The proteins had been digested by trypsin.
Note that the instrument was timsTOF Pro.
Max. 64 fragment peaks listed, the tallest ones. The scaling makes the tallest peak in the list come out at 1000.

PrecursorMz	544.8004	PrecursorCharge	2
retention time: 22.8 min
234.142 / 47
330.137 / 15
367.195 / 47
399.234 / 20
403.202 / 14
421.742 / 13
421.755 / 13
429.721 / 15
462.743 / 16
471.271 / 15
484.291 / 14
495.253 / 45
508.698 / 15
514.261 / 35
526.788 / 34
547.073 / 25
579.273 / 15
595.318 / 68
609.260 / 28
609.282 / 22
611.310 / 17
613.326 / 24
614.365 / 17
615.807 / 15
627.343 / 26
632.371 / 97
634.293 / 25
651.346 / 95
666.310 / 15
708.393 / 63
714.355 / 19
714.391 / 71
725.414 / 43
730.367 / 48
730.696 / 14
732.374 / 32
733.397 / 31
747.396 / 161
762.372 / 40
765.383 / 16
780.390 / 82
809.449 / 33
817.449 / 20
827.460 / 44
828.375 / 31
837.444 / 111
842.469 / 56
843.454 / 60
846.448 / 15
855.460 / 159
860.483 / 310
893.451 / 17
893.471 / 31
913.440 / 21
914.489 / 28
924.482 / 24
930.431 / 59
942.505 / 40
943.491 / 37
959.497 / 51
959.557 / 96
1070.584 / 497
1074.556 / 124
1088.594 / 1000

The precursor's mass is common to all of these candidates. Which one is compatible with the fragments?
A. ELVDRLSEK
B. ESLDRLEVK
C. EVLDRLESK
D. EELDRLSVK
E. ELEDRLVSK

Choice C (EVLDRLESK).

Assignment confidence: 0.99
Labelled peaks: 234.14 [y2+], 399.23 [RLE internal], 421.74 [y7-H2O++], 462.74 [b8-H2O++], 471.27 [y8-H2O++], 484.29 [VLDR internal], 514.26 [DRLE internal], 595.32 [b5-H2O+], 613.33 [b5+], 614.37 [y5-H2O+], 632.37 [y5+], 708.39 [b6-H2O+], 730.37 [y6-NH3+], 747.40 [y6+], 827.46 [a7+], 837.44 [b7-H2O+], 842.47 [y7-H2O+], 843.45 [y7-NH3+], 855.46 [b7+], 860.48 [y7+], 914.49 [a8+], 924.48 [b8-H2O+], 942.51 [b8+], 959.56 [y8+], 1088.59 [parent+]